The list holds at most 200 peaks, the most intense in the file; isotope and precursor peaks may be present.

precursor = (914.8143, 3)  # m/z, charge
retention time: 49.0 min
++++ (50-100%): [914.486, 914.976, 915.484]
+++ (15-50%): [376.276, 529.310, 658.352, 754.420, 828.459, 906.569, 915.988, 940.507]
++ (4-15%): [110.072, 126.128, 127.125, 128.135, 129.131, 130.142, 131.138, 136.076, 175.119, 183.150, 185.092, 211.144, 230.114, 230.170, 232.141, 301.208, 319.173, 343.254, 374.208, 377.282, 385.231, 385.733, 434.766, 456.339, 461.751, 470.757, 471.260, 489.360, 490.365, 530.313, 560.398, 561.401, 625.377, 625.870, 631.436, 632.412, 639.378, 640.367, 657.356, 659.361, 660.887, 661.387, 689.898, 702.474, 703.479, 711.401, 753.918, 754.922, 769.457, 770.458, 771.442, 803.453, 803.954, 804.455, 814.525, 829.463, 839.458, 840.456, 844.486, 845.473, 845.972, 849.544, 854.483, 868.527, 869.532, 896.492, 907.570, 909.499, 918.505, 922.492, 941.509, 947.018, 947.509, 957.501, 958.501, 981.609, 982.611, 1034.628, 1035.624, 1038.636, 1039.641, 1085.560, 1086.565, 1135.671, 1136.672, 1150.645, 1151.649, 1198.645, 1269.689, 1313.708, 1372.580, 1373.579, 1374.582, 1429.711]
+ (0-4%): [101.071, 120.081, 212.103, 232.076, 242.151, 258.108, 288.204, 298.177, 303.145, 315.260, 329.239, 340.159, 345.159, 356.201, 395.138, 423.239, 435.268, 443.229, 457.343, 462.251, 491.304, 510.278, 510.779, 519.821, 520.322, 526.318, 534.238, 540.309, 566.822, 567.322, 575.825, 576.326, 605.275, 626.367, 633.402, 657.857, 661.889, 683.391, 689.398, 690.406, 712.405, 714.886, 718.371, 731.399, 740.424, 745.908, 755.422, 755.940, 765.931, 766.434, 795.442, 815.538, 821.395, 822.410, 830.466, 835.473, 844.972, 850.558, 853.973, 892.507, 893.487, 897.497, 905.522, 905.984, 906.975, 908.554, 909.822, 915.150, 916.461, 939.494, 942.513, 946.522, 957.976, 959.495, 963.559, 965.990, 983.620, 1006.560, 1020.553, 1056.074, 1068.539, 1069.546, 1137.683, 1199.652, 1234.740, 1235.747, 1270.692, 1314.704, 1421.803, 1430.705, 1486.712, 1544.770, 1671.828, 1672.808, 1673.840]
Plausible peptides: {"[TMT6plex]-APQGGAQTPLYC[Carbamidomethyl]ALQEGIEPLSGR": "99%"}
Molecular formula: C116[13C]4H193N32[15N]O38S
Calculated monoisotopic mass: 2741.4010 Da
Precursor mass error: +7.3 ppm
Explained intensity: 29%
Backbone bonds with an ion: 19 of 23
From protein: Dehydrogenase/reductase 13 (Dhrs13, A0ABK0LED0)
Residues: 257-280
Organism: Rattus norvegicus
Precursor neutral mass: 2741.421 Da
Order taken from the database: P2-Q3, P9-L10, P20-L21
Explained peaks: 101.071 [imm(Q)], 126.128 [reporter], 127.125 [reporter], 128.135 [reporter], 129.131 [reporter], 130.142 [reporter], 131.138 [reporter], 136.076 [imm(Y)], 175.119 [y1+], 230.170 [whole tag], 232.141 [y2+], 298.177 [PLS internal], 301.208 [b1+], 319.173 [y3+], 345.159 [C[Carbamidomethyl]AL internal], 374.208 [PLY internal], 395.138 [YC[Carbamidomethyl]A internal], 526.318 [b3+], 529.310 [y5+], 530.313 [y5+ iso1], 534.238 [PLYC[Carbamidomethyl] internal], 605.275 [PLYC[Carbamidomethyl]A internal], 640.367 [b5+], 658.352 [y6+], 659.361 [y6+ iso1], 711.401 [b6+], 712.405 [b6+ iso1], 771.442 [y7+], 828.459 [y8+], 829.463 [y8+ iso1], 830.466 [y8+ iso2], 839.458 [b7+], 840.456 [b7+ iso1], 922.492 [b8-H2O+], 939.494 [y9-H2O+], 940.507 [b8+], 941.509 [b8+ iso1], 942.513 [b8+ iso2], 957.501 [y9+], 958.501 [y9+ iso1], 1068.539 [y10-NH3+], 1069.546 [y10-NH3+ iso1], 1085.560 [y10+], 1086.565 [y10+ iso1], 1150.645 [b10+], 1151.649 [b10+ iso1], 1198.645 [y11+], 1199.652 [y11+ iso1], 1269.689 [y12+], 1270.692 [y12+ iso1], 1313.708 [b11+], 1314.704 [b11+ iso1], 1429.711 [y13+], 1430.705 [y13+ iso1], 1544.770 [b13+]

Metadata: Origin (species): Rattus norvegicus. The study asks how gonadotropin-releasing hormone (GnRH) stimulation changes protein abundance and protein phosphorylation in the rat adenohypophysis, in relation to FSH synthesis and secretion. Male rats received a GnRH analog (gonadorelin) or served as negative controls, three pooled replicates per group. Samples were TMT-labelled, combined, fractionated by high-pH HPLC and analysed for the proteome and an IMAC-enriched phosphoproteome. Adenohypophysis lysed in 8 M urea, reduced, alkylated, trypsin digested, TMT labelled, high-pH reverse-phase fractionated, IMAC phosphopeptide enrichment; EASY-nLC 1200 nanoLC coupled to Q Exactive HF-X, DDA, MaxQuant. Conditions of this sample: material: adenohypophysis; multiplexed conditions: negative control and GnRH (gonadorelin) treated. The sample was digested using trypsin. Precursors were fragmented using HCD.